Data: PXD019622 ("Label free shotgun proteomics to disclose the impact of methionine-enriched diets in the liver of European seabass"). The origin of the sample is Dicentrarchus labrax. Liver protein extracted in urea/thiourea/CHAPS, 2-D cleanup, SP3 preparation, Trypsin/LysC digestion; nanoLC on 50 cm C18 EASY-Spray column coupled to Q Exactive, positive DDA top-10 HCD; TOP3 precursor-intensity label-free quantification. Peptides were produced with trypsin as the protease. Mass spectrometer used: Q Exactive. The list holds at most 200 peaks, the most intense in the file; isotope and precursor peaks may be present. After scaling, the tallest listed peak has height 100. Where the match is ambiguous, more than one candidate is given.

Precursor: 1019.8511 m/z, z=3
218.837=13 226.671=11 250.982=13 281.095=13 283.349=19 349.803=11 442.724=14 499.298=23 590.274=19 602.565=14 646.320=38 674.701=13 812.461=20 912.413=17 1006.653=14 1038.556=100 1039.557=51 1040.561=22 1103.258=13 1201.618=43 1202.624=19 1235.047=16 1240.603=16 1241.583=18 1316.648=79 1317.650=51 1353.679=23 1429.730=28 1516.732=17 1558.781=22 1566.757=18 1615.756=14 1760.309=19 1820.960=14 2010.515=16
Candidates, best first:
#1 QRDPETGQQSLLFQIDYPEIAEGIGPR [90%]
Mass error: +3.6 ppm | Bonds covered: 8 of 26 | Protein: Splicing factor 3A subunit 2 (sf3a2, A0A8C4IMC7) | Location: 122-148 | Species: Dicentrarchus labrax | Order not shown by the fragments: Q1-Q8, Q9-L12, F13-Q14, P18-E19, I20-E22, G23-R27
Interpreted peaks:
y10 1038.556
y12 1316.648
y10 13C 1039.557
y12 13C 1317.650
y11 1201.618
y13 1429.730
y5 499.298
b12 1353.679
y10 13C2 1040.561
y8 812.461
y11 13C 1202.624
b8 912.413